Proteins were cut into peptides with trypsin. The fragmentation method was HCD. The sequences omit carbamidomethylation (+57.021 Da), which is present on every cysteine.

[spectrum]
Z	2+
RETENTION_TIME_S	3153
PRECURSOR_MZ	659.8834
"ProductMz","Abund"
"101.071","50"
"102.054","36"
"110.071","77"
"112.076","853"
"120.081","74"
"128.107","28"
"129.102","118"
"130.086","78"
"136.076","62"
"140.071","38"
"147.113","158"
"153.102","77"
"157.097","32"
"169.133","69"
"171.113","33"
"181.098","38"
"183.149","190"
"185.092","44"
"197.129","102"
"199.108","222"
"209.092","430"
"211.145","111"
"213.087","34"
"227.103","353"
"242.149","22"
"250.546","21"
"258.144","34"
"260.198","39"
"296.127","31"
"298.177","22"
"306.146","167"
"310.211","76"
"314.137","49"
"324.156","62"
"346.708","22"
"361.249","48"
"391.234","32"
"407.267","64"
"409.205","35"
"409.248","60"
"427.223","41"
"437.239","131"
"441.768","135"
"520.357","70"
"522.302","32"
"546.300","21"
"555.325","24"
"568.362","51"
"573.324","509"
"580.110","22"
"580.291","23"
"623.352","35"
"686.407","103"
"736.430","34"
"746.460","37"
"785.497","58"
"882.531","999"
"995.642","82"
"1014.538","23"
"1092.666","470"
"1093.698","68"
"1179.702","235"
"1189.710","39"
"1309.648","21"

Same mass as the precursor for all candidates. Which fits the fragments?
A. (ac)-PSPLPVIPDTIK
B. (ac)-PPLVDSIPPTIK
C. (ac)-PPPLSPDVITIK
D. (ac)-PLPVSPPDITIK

A
Matched ions (b and y): 13 for A, 5 for B, 5 for C and 6 for D.

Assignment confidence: 99%
Labelled peaks: 112.076: a1; 129.102: y1-H2O; 130.086: y1-NH3; 140.071: b1; 147.113: y1; 157.097: int SP-CO; 169.133: int PV-CO; 183.149: int PL-CO; 185.092: int SP; 197.129: int PV; 199.108: a2; 209.092: b2-H2O; 211.145: int PL; 213.087: int PD; 227.103: b2; 260.198: y2; 298.177: int SPL; 306.146: b3-H2O; 310.211: int LPV; 314.137: int PDT; 324.156: b3; 361.249: y3; 407.267: int PLPV; 409.248: a4; 437.239: b4; 441.768: y8 2+; 573.324: y5; 686.407: y6; 882.531: y8; 1092.666: y10; 1179.702: y11